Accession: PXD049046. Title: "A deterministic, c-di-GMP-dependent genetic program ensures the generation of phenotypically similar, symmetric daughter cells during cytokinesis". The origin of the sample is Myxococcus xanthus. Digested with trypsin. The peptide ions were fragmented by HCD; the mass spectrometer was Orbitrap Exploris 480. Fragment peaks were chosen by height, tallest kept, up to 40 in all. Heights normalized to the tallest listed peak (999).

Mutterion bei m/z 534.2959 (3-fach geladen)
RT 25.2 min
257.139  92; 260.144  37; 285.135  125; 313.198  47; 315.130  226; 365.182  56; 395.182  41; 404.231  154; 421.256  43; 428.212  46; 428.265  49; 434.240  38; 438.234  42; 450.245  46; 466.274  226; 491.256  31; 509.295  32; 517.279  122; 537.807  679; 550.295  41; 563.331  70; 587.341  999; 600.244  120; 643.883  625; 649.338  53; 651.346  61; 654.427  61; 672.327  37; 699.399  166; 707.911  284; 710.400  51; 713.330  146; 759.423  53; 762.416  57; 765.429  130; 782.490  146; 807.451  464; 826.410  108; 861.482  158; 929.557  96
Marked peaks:
  313.20 int(VGR)
  315.13 b3
  404.23 y3-NH3
  421.26 y3
  428.21 b4
  509.30 y8^2
  537.81 y9^2
  550.30 y4
  587.34 y10^2
  643.88 y11^2
  651.35 y5
  699.40 y12-NH3^2
  707.91 y12^2
  765.43 y13^2
  861.48 y7
Peptide call: ADQLVGRPLTEFVR (high)
Molecular formula: C71H117N21O21 | Precursor error: -4.6 ppm | Explained intensity: 61% | Neutral mass: 1599.866 Da | Stretches of unproven order: P8-L9, F12-R14